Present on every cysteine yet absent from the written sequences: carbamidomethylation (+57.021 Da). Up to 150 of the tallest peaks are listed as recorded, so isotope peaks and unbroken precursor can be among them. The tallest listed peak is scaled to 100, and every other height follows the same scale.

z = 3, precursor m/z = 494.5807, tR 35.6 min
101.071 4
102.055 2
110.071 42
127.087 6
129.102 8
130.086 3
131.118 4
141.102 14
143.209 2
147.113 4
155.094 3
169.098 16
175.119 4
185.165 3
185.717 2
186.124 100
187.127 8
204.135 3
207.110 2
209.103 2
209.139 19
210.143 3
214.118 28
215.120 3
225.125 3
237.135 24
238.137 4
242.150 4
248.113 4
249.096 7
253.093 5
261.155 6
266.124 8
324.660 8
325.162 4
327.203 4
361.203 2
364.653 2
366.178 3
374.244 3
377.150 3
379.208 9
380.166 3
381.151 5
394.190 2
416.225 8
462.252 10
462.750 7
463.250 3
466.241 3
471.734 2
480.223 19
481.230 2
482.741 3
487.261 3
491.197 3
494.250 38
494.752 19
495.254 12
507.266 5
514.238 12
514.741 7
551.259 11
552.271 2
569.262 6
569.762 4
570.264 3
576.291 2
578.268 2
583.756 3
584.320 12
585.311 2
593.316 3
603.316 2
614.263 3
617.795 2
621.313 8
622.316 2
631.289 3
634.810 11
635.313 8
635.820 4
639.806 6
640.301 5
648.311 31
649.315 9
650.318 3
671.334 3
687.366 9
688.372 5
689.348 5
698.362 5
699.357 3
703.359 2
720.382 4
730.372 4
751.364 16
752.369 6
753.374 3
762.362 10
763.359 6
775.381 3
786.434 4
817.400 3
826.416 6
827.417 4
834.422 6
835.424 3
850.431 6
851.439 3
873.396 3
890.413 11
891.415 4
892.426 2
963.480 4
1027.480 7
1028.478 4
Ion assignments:
- 175.119: y1
- 480.223: y4
- 551.259: y5
- 648.311: y6
- 324.660: y6^2+
- 762.362: y7
- 890.413: y8
- 1027.480: y9
- 514.238: y9^2+
- 578.268: y10^2+
- 634.810: y11^2+
- 214.118: b2
- 327.203: b3
- 720.382: b6
- 834.422: b7
- 466.241: b8^2+
- 416.225: y4-64
- 487.261: y5-64
- 631.289: y6-17
- 698.362: y7-64
- 826.416: y8-64
- 873.396: y8-17
- 963.480: y9-64
- 569.262: y10-18^2+
- 703.359: b6-17
- 817.400: b7-17
- 186.124: a2
- 141.102: PA-28 internal
- 169.098: PA internal
- 242.150: IQ internal
- 266.124: QH internal
- 377.150: AGM[+15.9949]T internal
- 379.208: IQH internal
- 380.166: HQN internal
- 507.266: IQHQ internal
- 101.071: imm. Q
- 110.071: imm. H
- 187.127: a2 isotope
- 215.120: b2 isotope
- 325.162: y6^2+ isotope
- 481.230: y4 isotope
- 514.741: y9^2+ isotope
- 569.762: y10-18^2+ isotope
- 570.264: y10-18^2+ 2nd isotope
- 635.313: y11^2+ isotope
- 635.820: y11^2+ 2nd isotope
- 649.315: y6 isotope
- 763.359: y7 isotope
- 827.417: y8-64 isotope
- 835.424: b7 isotope
- 891.415: y8 isotope
- 892.426: y8 2nd isotope
- 1028.478: y9 isotope
Peptide matches:
* NVIQHQNPAGM[+15.9949]TR | 99%
Mods: oxidation on M11
Molecular formula: C60H100N22O20S
Cleavages seen: 9 of 12
Observed mass: 1480.720 Da
Probably mixed in: HVTM[+15.9949]ELGGK (2+, m/z 494.25): y1 147.113, y2 204.135, b2 237.135, y3 261.155, b5 614.263, y6 650.318, y7 751.364, y8 850.431

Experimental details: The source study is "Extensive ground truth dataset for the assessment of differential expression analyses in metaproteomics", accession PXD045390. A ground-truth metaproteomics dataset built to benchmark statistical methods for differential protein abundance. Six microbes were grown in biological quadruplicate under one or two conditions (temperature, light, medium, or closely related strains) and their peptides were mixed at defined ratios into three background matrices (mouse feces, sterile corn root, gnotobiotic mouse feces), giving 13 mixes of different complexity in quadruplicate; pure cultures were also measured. For digestion, trypsin was used. Which instrument and fragmentation? Orbitrap Exploris 480 and HCD.